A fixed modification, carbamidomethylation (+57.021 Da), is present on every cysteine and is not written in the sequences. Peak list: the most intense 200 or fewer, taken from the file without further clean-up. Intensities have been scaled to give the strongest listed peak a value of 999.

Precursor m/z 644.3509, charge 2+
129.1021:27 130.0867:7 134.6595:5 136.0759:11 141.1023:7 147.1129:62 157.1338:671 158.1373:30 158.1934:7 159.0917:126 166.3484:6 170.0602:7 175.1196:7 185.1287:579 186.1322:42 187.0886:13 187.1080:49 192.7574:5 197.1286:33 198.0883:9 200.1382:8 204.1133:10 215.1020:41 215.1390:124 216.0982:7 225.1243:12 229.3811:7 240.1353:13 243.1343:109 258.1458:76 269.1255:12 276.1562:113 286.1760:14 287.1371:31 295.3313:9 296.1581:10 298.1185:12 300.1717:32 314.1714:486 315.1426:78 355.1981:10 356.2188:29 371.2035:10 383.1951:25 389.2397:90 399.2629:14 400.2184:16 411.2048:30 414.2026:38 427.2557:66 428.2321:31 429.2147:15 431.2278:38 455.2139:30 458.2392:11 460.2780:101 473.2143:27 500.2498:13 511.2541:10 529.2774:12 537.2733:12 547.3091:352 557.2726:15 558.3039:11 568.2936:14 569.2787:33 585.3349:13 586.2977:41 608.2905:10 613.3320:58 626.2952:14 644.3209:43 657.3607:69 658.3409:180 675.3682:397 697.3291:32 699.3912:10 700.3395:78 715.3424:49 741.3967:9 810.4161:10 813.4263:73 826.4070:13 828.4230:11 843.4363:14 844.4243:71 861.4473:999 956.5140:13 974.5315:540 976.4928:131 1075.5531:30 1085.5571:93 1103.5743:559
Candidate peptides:
* ALELWQSAIEK	0.99
Modified residues: none
Formula: C59H94N14O18
Monoisotopic mass: 1286.6871 Da
Precursor mass error: +0.2 ppm
Intensity explained: 85%
Bonds covered: 9 of 10
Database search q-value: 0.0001
Precursor neutral mass: 1286.687 Da
Order taken from the database: A1-L2
Ions assigned: {"129.1021": "y(1)-H2O+", "130.0867": "y(1)-NH3+", "147.1129": "y(1)+", "157.1338": "a(2)+", "158.1373": "a(2)+ isotope", "159.0917": "Imm-W", "185.1287": "b(2)+", "186.1322": "b(2)+ isotope", "198.0883": "QS-H2O internal", "215.1390": "LE-CO internal", "216.0982": "QS internal", "225.1243": "LE-H2O internal", "243.1343": "LE internal", "258.1458": "y(2)-H2O+", "269.1255": "QSA-H2O internal", "276.1562": "y(2)+", "286.1760": "a(3)+", "287.1371": "QSA internal", "296.1581": "b(3)-H2O+", "300.1717": "LW internal", "314.1714": "b(3)+", "356.2188": "LEL internal", "389.2397": "y(3)+", "399.2629": "a(4)+", "400.2184": "QSAI internal", "411.2048": "ELW-H2O internal", "427.2557": "b(4)+", "428.2321": "LWQ internal", "429.2147": "ELW internal", "431.2278": "y(7)++", "460.2780": "y(4)+", "473.2143": "WQSA internal", "547.3091": "y(5)+", "557.2726": "ELWQ internal", "613.3320": "b(5)+", "657.3607": "y(6)-H2O+", "658.3409": "y(6)-NH3+", "675.3682": "y(6)+", "741.3967": "b(6)+", "810.4161": "b(7)-H2O+", "828.4230": "b(7)+", "843.4363": "y(7)-H2O+", "844.4243": "y(7)-NH3+", "861.4473": "y(7)+", "956.5140": "y(8)-H2O+", "974.5315": "y(8)+", "1085.5571": "y(9)-H2O+", "1103.5743": "y(9)+"}

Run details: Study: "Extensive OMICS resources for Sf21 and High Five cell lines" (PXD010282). Species listed for the study: Spodoptera frugiperda and Trichoplusia ni. Conditions of this sample: strain: High Five; material: cells; extract: tryptic peptides, high pH reversed-phase prefractionated; method: MaxQuant Andromeda peak list, HCD FTMS. Proteolysis: trypsin. Peaks come from MaxQuant's processed lists, in which most multiply charged fragments are given as 1+.